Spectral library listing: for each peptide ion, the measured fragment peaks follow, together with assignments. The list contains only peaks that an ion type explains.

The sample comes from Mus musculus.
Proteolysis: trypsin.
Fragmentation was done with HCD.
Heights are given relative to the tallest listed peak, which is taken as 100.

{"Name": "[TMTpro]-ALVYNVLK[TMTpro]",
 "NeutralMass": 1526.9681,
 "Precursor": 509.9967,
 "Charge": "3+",
 "mz": [136.076, 186.124, 214.119, 278.113, 282.706, 305.214, 348.256, 376.251, 377.182, 451.320, 461.341, 489.336, 560.409, 564.403, 588.403, 663.472, 723.472, 751.467, 760.489, 777.515, 837.516, 865.510, 947.551, 964.578],
 "rel": [68.9, 8.9, 2.3, 27.8, 3.1, 3.1, 1.0, 7.9, 3.5, 79.6, 1.4, 33.5, 3.9, 94.4, 100.0, 11.0, 2.4, 41.5, 1.0, 5.5, 4.3, 62.7, 1.0, 6.6],
 "annotation": ["imm Y", "internal NV-CO", "internal NV", "internal YN", "y2^2+", "intact tag", "a1", "b1", "internal VYN", "y1", "a2", "b2", "a3", "y2", "b3", "y3", "a4", "b4", "y4-NH3", "y4", "a5", "b5", "b6-NH3", "b6"]}
Confidence in the match: almost certain, 99%

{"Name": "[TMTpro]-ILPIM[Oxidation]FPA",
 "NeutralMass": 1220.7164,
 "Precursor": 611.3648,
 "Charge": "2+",
 "mz": [120.081, 183.149, 187.108, 211.144, 217.134, 245.129, 267.116, 295.111, 305.214, 334.176, 358.179, 390.304, 418.298, 471.264, 503.388, 505.248, 531.382, 579.366, 628.435, 713.524, 741.518, 824.556, 888.554, 971.625, 1007.628, 1035.623],
 "rel": [19.9, 1.9, 100.0, 2.4, 4.9, 5.1, 5.2, 2.1, 2.1, 17.7, 18.5, 5.5, 25.4, 1.8, 2.0, 1.7, 84.8, 2.4, 2.9, 6.4, 50.3, 12.9, 36.3, 5.8, 8.9, 19.4],
 "annotation": ["imm F", "internal LP-CO", "y2", "internal LP", "internal FP-CO", "internal FP", "internal M[Oxidation]F-CO", "internal M[Oxidation]F", "intact tag", "y3", "internal PIM[Oxidation]", "a1", "b1", "internal LPIM[Oxidation]", "a2", "internal PIM[Oxidation]F", "b2", "p-CH4SO^2+", "b3", "a4", "b4", "b5-CH4SO", "b5", "b6-CH4SO", "a6", "b6"]}
Confidence in the match: almost certain, 98%

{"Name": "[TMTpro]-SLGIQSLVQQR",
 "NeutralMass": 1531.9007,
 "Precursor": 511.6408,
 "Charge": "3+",
 "mz": [175.119, 286.151, 303.177, 305.214, 392.246, 414.208, 420.739, 431.236, 505.331, 530.304, 562.352, 643.387, 647.440, 675.435, 730.420, 803.495, 841.453, 858.479, 872.514, 890.525],
 "rel": [9.3, 3.8, 5.7, 5.3, 10.2, 3.9, 7.6, 20.2, 9.0, 42.3, 100.0, 16.7, 9.9, 44.3, 58.6, 5.1, 11.9, 19.0, 9.4, 4.8],
 "annotation": ["y1", "y2-NH3", "y2", "intact tag", "b1", "y3-NH3", "y7-H2O^2+", "y3", "b2", "y4", "b3", "y5", "a4", "b4", "y6", "b5", "y7-NH3", "y7", "b6-H2O", "b6"]}
Confidence in the match: almost certain, 99%